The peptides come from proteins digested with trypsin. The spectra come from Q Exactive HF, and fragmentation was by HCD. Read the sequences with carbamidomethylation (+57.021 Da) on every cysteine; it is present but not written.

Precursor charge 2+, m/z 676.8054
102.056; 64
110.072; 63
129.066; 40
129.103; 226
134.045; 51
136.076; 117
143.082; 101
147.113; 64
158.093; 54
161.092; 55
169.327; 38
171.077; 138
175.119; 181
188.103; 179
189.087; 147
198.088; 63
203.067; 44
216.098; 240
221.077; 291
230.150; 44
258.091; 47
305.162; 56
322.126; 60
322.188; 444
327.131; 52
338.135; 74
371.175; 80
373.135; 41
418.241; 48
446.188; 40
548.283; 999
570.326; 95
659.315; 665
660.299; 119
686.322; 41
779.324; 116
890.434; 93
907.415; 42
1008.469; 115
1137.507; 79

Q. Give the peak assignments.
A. y2 221.077, b2 216.098, a2 188.103, y7 779.324, y9 1008.469, PCL internal 371.175, y10 1137.507, imm. E 102.056, b2-18 198.088, y3 322.126, b3-18 327.131, y1 134.045, y2-18 203.067, y8 907.415, b4 446.188

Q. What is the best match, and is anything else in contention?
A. {"NTETKPCLSTSD": 0.99}

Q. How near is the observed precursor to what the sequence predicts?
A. Computed m/z 676.8036, giving +2.7 ppm error.

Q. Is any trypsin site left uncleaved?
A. No site was missed.

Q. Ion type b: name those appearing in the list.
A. b2 and b4.

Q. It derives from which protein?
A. von Willebrand factor D and EGF domain-containing protein-like (LOC116305156, A0A6P8IUZ9, Actinia tenebrosa), residues 329 to 340.